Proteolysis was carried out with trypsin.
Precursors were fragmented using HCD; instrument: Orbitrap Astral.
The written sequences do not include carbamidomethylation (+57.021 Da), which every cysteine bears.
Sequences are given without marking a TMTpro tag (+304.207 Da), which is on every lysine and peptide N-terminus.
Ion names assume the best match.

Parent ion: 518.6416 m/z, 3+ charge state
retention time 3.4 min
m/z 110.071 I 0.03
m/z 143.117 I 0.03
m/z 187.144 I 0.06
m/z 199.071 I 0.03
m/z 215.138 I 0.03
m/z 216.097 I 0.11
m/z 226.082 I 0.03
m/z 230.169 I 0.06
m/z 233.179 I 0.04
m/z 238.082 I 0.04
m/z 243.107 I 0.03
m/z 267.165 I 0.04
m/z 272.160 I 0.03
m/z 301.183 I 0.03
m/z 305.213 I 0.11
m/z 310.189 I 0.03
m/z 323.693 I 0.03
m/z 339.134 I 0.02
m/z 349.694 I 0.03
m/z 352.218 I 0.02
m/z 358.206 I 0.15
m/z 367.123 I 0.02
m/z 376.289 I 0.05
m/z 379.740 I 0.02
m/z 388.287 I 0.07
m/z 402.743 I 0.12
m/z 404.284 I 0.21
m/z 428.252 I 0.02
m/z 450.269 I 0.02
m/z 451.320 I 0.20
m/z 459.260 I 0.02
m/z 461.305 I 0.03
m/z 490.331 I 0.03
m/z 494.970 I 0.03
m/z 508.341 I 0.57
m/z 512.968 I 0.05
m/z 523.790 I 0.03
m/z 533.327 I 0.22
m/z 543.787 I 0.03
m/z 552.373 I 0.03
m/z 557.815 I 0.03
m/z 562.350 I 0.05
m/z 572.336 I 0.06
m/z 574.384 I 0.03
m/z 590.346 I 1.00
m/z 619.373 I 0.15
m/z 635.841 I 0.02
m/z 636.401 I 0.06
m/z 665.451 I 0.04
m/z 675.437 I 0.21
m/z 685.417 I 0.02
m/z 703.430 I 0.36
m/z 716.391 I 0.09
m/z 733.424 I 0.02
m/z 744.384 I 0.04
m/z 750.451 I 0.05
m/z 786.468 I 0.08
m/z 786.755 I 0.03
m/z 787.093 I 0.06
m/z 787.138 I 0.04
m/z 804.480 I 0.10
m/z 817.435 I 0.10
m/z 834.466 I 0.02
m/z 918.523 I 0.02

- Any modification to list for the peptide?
  No reportable modification.

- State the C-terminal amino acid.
  The residue is lysine (K).

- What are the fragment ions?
  y1 = 451.320, y2 = 508.341, y3 = 636.401, y4 = 750.451, b1 = 404.284, b2 = 533.327, b3 = 590.346, b4 = 703.430, b5 = 804.480, b6 = 918.523, y2-H2O = 490.331, y3-NH3 = 619.373, y3-NH3^2 = 310.189, y4-NH3 = 733.424, y5-NH3 = 834.466, b3-H2O = 572.336, b4-H2O = 685.417, b5-H2O = 786.468, a1 = 376.289, a3 = 562.350, a4 = 675.437, p-NH3^3 = 512.968, internal IT-CO = 187.144, internal IT = 215.138, internal TN = 216.097, internal NQ = 243.107, internal GIT = 272.160, tag ion = 305.213

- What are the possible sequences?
  VEGITNQGK
Match confidence: secure, 99%

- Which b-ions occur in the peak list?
  b1, b2, b3, b4, b5 and b6.

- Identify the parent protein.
  Ribosome-binding protein 1 (RRBP1, Q9P2E9), residues 560 to 568.

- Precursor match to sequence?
  -2.6 ppm, based on a calculated m/z of 518.6429.

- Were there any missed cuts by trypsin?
  No missed cleavages.